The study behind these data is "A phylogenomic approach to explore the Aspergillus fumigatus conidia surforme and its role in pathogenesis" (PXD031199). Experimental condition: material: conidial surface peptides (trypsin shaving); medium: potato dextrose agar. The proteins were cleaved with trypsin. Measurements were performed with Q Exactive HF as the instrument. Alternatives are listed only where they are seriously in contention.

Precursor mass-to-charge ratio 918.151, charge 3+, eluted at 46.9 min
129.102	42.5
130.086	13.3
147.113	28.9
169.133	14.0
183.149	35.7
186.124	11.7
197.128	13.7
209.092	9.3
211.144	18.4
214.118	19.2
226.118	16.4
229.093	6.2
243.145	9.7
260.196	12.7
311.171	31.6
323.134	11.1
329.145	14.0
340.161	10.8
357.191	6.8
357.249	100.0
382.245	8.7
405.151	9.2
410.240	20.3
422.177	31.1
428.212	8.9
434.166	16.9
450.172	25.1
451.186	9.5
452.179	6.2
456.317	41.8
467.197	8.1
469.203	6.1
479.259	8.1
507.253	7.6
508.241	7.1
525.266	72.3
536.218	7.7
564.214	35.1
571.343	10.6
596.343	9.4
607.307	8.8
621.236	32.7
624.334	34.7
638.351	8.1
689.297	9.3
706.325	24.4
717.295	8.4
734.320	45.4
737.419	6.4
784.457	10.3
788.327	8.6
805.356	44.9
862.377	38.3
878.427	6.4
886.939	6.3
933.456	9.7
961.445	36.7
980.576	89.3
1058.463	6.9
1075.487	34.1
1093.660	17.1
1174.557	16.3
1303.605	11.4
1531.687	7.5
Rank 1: (pyro)-QSNHNGLAGVNVENNKIPVNVDVPIK, confident
Chemical formula: C119H194N36O39
Intensity explained: 86%
Bonds covered: 19 of 25
Explained peaks:
mz,ion
129.102,y1-H2O
130.086,y1-NH3
147.113,y1
169.133,internal PV-CO
183.149,internal IP-CO
186.124,internal VN-CO
197.128,internal PV
211.144,internal IP
214.118,internal VN
229.093,internal NN
243.145,internal NK
260.196,y2
311.171,internal PVN
329.145,internal NVD
357.249,y3
410.240,internal PVNV
422.177,a4
428.212,internal VNVD
450.172,b4
456.317,y4
525.266,internal PVNVD
536.218,a5
564.214,b5
571.343,y5
621.236,b6
624.334,internal PVNVDV
706.325,a7
717.295,b7-NH3
734.320,b7
784.457,y7
788.327,b8-NH3
805.356,b8
862.377,b9
878.427,b17-NH3 2+
886.939,b17 2+
933.456,a10
961.445,b10
980.576,y9
1058.463,b11-NH3
1075.487,b11
1093.660,y10
1174.557,b12
1303.605,b13
1531.687,b15